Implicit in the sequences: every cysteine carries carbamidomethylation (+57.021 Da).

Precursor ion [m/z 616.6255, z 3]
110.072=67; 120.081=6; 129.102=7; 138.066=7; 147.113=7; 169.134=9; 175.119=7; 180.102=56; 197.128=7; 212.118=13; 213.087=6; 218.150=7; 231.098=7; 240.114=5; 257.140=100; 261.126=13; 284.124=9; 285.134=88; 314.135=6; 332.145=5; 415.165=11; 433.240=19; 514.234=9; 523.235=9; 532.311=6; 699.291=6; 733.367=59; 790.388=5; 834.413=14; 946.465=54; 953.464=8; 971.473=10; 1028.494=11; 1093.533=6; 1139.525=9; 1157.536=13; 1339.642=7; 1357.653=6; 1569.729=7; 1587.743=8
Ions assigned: imm. H at 110.072; y1 at 175.119; b2-CH4SO at 197.128; b2 at 261.126; internal-TET-H2O at 314.135; internal-TET at 332.145; y4 at 523.235; y6 at 733.367; y7 at 834.413; y8-H2O at 953.464; y8 at 971.473; y9 at 1028.494; y10-H2O at 1139.525; y10 at 1157.536; y12-H2O at 1339.642; y12 at 1357.653; y14-H2O at 1569.729; y14 at 1587.743
Candidates, best first:
  LM[+15.9949]TETVEGHTPICTSR, 50%
  LM[+15.9949]TETVEGHTPLCTSR, 50%
Precursor neutral mass: 1846.855 Da

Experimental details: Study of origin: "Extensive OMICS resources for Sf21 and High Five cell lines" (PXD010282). Species listed for the study: Spodoptera frugiperda and Trichoplusia ni. Sample conditions: strain: Sf21; material: cells; extract: tryptic peptides, high pH reversed-phase prefractionated; method: MaxQuant Andromeda peak list, HCD FTMS. The protease here was trypsin. Processing: isotope clusters collapsed and converted to charge 1; other peaks left as measured.